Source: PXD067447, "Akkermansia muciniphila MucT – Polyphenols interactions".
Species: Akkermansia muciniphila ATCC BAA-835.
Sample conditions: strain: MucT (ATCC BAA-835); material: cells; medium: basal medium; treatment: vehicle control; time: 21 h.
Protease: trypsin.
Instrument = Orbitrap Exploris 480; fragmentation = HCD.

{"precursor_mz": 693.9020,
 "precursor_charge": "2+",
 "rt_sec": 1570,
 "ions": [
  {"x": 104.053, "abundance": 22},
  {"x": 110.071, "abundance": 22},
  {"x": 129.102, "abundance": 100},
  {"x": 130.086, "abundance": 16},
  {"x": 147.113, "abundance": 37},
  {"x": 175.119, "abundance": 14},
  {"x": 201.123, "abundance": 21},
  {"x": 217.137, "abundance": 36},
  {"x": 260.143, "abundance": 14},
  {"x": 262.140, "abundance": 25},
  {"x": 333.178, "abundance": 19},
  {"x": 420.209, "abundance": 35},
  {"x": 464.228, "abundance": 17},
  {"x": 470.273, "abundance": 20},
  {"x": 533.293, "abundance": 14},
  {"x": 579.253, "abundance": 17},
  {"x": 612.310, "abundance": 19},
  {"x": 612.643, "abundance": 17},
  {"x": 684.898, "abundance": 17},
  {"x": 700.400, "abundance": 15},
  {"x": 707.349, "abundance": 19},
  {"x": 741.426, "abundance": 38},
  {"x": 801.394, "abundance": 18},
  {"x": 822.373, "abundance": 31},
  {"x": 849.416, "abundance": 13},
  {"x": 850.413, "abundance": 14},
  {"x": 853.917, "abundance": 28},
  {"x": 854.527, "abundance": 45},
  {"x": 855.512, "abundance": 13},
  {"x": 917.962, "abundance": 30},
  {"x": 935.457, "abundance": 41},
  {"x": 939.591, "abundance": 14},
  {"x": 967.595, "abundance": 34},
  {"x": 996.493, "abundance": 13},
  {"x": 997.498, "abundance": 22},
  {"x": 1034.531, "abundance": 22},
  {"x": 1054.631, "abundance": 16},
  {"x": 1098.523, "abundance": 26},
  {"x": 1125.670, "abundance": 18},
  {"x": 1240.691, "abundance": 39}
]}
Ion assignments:
y1-H2O: 129.102
y1-NH3: 130.086
y1: 147.113
y2: 262.140
y3: 333.178
y4: 420.209
b4: 470.273
y5: 533.293
precursor-H2O 2+: 684.898
b7: 741.426
b9: 967.595
b10: 1054.631
b11: 1125.670
b12: 1240.691
Suggested sequence: VRVDGTLLLSADK
Match probability: 0.99
Modified residues: none
Chemical formula: C60H107N17O20
Explained intensity: 43%
Bonds covered: 7 of 12
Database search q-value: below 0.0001
Precursor neutral mass: 1385.789 Da
Residues whose order the peaks leave open: V1-D4, G5-L7
Apparently also in the isolation window: MIKGEGQGMLVLDKDMSAR, 3+, precursor 693.68. Ions: y1 175.119, y4 464.228, y5 579.253, y6 707.349, b8 801.394, y7 822.373, y8 935.457, y9 1034.531